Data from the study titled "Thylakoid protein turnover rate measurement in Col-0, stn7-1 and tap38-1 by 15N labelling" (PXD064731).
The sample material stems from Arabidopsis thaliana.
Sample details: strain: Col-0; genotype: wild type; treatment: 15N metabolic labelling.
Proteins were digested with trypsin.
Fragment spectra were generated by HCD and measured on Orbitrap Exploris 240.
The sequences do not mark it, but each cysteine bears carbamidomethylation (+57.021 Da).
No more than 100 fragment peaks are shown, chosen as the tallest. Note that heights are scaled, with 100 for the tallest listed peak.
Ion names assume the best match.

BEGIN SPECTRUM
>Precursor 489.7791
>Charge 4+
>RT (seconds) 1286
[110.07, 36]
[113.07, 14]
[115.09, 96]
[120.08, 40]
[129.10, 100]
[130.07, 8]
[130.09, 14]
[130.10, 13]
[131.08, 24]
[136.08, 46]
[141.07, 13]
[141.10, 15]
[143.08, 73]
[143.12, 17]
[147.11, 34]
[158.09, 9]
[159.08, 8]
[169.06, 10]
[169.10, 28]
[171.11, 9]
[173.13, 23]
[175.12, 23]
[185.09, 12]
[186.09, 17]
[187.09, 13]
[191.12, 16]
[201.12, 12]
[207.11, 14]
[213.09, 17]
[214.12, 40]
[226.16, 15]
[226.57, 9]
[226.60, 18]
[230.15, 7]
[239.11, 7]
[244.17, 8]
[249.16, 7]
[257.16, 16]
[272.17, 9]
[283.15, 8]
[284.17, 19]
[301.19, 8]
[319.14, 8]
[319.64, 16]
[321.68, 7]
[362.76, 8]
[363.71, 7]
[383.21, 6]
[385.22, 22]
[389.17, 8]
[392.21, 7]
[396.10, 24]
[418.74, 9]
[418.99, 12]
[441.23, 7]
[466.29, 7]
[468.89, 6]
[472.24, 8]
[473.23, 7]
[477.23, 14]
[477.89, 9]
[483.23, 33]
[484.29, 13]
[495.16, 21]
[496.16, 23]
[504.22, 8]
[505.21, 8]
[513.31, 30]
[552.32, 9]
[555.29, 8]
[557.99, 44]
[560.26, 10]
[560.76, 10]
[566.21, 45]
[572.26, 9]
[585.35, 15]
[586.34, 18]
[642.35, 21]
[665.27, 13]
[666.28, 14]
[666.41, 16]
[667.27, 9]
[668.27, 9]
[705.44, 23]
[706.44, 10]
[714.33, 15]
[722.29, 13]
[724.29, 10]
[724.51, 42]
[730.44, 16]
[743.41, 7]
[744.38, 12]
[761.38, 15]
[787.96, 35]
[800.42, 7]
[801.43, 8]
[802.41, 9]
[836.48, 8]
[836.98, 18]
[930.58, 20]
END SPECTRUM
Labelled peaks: 147.11 -> y1 | 244.17 -> y2 | 301.19 -> y3 | 705.44 -> y7 | 930.58 -> y9 | 666.41 -> y13++ | 730.44 -> y15++ | 787.96 -> y16++ | 836.48 -> y17++ | 557.99 -> y17+++ | 143.08 -> b2 | 214.12 -> b3 | 129.10 -> y1-H2O | 130.09 -> y1-NH3 | 226.16 -> y2-H2O | 115.09 -> a2
Ranking:
#1 AAAAPDGATATKPKPPPIGPK, firm
Specificity: one end was not made by the enzyme
Order not shown by the fragments: G7-A8, T9-K12, P13-K14, P15-I18